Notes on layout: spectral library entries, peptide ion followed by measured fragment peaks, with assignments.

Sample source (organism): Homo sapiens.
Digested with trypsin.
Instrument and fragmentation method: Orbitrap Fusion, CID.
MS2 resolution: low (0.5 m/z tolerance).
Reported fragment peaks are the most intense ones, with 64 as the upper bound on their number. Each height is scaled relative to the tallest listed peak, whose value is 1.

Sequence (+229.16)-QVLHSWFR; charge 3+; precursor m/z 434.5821
248.0,0.119
332.0,0.019
339.9,0.101
340.4,0.026
353.5,0.018
353.9,0.251 b4++
354.4,0.092
357.3,0.053
357.9,0.060 b1+
366.3,0.157 y5++
366.9,0.084
383.4,0.019
397.4,0.074
397.9,0.050
406.2,0.054
409.9,0.143
410.4,0.021
413.4,0.035
413.8,0.023
418.3,0.045
419.6,0.021
422.9,0.034
424.3,0.026
424.8,0.019
427.8,0.031
428.2,1.000 parent-H2O+++
428.6,0.508
428.9,0.204 a2+
429.3,0.049
456.9,0.222 b2+
457.9,0.057 b2+ 13C
458.4,0.026
458.9,0.021
481.9,0.026
489.4,0.074
507.9,0.138 y3+
508.8,0.051 y3+ 13C
514.3,0.037
514.9,0.030
515.4,0.023
526.5,0.021
526.9,0.300
527.5,0.200
527.9,0.079
528.5,0.032
537.0,0.021
542.0,0.018
563.9,0.038
564.3,0.032
569.9,0.513 b3+
570.9,0.170 b3+ 13C
571.5,0.040
571.9,0.054
572.4,0.093
572.9,0.091
573.4,0.059
573.9,0.049
594.8,0.633 y4+
595.4,0.018
595.9,0.229
596.8,0.050
713.9,0.045
731.9,0.151 y5+
732.9,0.072 y5+ 13C
Estimated confidence: 0.90

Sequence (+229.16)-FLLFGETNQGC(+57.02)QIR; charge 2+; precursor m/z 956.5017
349.0,0.070 a1+
376.9,0.317 b1+
489.9,0.490 b2+
490.9,0.079 b2+ 13C
603.0,0.779 b3+
603.9,0.207 b3+ 13C
632.9,0.177 y5+
633.9,0.073 y5+ 13C
722.0,0.100 a4+
750.0,0.535 b4+
751.0,0.158 b4+ 13C
760.9,0.108 y6+
807.1,0.123 b5+
808.1,0.079 b5+ 13C
875.0,0.156 y7+
908.1,0.079 a6+
910.5,0.093
911.0,0.075
911.9,0.072
924.6,0.082
934.0,0.228
934.7,0.185
935.1,0.076
936.0,0.518
937.0,0.185
937.6,0.077
938.1,0.096
938.5,0.083
939.5,0.110
940.4,0.089
940.8,0.103
947.0,0.175
947.6,0.325 parent-H2O++
948.1,0.114
976.0,0.455 y8+
977.1,0.172 y8+ 13C
1015.3,0.102
1037.2,0.172 b7+
1105.1,0.183 y9+
1106.0,0.127 y9+ 13C
1151.2,0.103 b8+
1162.1,0.916 y10+
1162.7,0.080
1163.1,0.441
1163.6,0.072
1164.2,0.087
1279.3,0.178 b9+
1280.3,0.073 b9+ 13C
1309.2,1.000 y11+
1310.3,0.560 y11+ 13C
1311.3,0.104
1336.3,0.074 b10+
1422.3,0.586 y12+
1423.3,0.352 y12+ 13C
1535.4,0.369 y13+
1536.4,0.271 y13+ 13C
1682.5,0.115
1737.6,0.138 b13+
1738.5,0.092 b13+ 13C
1753.5,0.113
1754.5,0.176
1755.6,0.188
1756.5,0.126
1757.5,0.149
Estimated confidence: 0.99

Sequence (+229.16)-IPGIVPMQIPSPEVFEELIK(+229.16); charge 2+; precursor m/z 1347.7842
582.0,0.041 a4+
610.0,0.176 b4+
611.0,0.059 b4+ 13C
709.0,0.467 b5+
710.0,0.159 b5+ 13C
722.9,0.045
836.0,0.176
837.1,0.092
993.1,0.096 y15++
993.6,0.078
994.1,0.060
1007.2,0.066 y6+
1042.8,0.038 y16++
1065.2,0.174 b8+
1066.2,0.103 b8+ 13C
1106.3,0.044 y7+
1107.2,0.041
1168.2,0.041
1176.2,0.456
1176.7,0.758 y19++
1177.2,0.345
1177.7,0.067
1178.3,0.543 b9+
1179.3,0.197 b9+ 13C
1180.3,0.075
1270.0,0.039
1293.2,0.040
1299.3,0.038
1304.7,0.047
1306.7,0.107
1307.2,0.246
1307.7,0.382
1308.3,0.261
1308.7,0.107
1326.6,0.053
1328.5,0.047
1330.0,0.106
1330.5,0.047
1332.4,0.139 y9+
1333.4,0.075 y9+ 13C
1334.2,0.054
1364.8,0.041
1385.9,0.054
1419.0,0.043
1419.5,0.055 y10+
1420.2,0.045
1422.3,0.043
1456.3,0.048
1468.4,0.044
1488.2,0.039
1495.7,0.048
1516.5,1.000 y11+
1517.5,0.825 y11+ 13C
1518.5,0.349
1519.5,0.055
1629.6,0.155 y12+
1630.6,0.120 y12+ 13C
1631.6,0.055
1740.6,0.040 y13-NH3+
1888.8,0.046 y14+
1985.8,0.649 y15+
1986.8,0.770 y15+ 13C
1987.8,0.350
1988.9,0.069
Estimated confidence: 0.99